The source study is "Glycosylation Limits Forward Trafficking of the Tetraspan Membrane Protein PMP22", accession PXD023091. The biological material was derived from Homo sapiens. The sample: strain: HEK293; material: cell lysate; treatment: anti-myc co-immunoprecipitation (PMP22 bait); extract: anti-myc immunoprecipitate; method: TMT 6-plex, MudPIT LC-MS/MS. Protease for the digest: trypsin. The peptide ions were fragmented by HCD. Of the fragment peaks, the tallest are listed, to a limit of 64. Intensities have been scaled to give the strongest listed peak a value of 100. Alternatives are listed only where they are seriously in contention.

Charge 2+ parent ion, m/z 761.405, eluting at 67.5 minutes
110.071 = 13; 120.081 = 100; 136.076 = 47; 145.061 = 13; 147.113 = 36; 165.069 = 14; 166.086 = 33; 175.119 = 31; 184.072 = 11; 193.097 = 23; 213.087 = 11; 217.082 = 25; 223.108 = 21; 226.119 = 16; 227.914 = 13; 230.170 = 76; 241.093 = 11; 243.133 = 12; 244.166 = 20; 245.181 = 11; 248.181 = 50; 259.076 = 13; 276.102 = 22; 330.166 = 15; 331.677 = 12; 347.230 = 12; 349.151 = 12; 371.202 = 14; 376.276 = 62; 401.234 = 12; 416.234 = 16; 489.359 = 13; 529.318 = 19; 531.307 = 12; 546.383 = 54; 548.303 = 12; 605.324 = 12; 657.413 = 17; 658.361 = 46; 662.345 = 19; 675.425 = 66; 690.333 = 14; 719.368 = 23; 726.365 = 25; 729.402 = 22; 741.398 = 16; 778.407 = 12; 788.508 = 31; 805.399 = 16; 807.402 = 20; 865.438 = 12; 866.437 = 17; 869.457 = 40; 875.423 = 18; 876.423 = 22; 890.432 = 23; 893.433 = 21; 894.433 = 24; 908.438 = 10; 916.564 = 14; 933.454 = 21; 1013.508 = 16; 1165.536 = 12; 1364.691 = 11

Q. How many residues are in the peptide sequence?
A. Its length is 11 residues.

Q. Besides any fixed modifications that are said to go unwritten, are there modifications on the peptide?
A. Yes. The peptide carries the following: oxidation on M5 and a TMT 6/10/11-plex tag on K11.

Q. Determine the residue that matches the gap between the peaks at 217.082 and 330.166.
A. Difference 113.084, in line with leucine or isoleucine (L/I) (residue mass 113.084).

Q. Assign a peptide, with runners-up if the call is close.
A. TDLEM(ox)QIEGLK(tmt)
Estimated confidence: firm, 99%
Could also be: nothing close

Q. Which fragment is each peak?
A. b2 at 217.082 | whole tag at 230.170 | b3 at 330.166 | y1 at 376.276 | y2 at 489.359 | y3 at 546.383 | y4-H2O at 657.413 | y4 at 675.425 | parent-CH4SO(2+) at 729.402 | y5 at 788.508 | y6 at 916.564

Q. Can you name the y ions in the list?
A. y1, y2, y3, y4, y5 and y6.

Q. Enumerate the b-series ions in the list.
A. b2 and b3.